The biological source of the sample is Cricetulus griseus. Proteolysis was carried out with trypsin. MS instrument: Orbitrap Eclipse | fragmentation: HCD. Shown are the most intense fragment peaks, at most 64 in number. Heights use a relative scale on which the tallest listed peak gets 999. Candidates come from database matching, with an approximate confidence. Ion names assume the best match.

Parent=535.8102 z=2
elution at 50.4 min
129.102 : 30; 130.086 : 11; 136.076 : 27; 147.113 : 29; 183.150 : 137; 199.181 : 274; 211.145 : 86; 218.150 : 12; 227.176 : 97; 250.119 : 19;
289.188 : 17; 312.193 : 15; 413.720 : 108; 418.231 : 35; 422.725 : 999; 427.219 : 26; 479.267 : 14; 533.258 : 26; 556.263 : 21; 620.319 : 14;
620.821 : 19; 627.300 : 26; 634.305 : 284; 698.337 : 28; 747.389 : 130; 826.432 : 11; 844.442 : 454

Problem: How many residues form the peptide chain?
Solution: The peptide has 10 residues.

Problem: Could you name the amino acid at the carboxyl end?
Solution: Lysine (K)

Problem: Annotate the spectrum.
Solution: 129.102 = y1-H2O, 130.086 = y1-NH3, 147.113 = y1, 183.150 = int(LP-CO), 199.181 = a2, 211.145 = int(LP), 218.150 = y2, 227.176 = b2, 289.188 = y3, 312.193 = int(PLT), 413.720 = y8-H2O^2, 418.231 = y4, 422.725 = y8^2, 427.219 = int(PLTD), 479.267 = y9^2, 533.258 = y5, 556.263 = int(PLTDE), 627.300 = int(PLTDEA), 634.305 = y6, 747.389 = y7, 826.432 = y8-H2O, 844.442 = y8

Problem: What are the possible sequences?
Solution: LLPLTDEAAK
Confidence: high

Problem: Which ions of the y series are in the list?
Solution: y1, y2, y3, y4, y5, y6, y7, y8 and y9.

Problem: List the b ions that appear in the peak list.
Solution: b2.

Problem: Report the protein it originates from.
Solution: Plectin (LOC113834516, A0A8C2MMF7), residues 3026 to 3035 (not unique: other genes encoding it, 1).